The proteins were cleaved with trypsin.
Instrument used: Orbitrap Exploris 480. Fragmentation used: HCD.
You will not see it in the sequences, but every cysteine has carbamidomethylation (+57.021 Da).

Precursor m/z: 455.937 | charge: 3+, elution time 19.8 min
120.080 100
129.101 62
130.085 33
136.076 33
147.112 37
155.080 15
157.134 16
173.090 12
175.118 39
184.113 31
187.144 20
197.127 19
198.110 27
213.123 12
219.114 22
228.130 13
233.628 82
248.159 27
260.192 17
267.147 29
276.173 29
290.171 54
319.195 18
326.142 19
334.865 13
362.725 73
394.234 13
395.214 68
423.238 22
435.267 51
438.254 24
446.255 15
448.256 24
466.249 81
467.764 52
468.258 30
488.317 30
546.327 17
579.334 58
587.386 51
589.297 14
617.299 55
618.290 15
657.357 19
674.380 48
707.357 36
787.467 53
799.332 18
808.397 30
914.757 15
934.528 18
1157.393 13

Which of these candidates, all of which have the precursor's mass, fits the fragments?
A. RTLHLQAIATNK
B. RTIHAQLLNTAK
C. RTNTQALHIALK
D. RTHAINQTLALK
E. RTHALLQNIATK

Answer: E
Matched b and y ions by option: 2 for A, 7 for B, 2 for C, 10 for D and 15 for E.

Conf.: 99%
Fragment matches: 129.10 [y1-H2O], 130.09 [y1-NH3], 147.11 [y1], 155.08 [AT-H2O internal], 173.09 [AT internal], 198.11 [b3 2+], 233.63 [b4 2+], 248.16 [y2], 290.17 [b5 2+], 319.20 [y3], 394.23 [y7 2+], 395.21 [b3], 435.27 [HALL internal], 438.25 [a4], 466.25 [b4], 467.76 [b8 2+], 546.33 [y5], 579.33 [b5], 657.36 [y6-NH3], 674.38 [y6], 787.47 [y7], 934.53 [b8]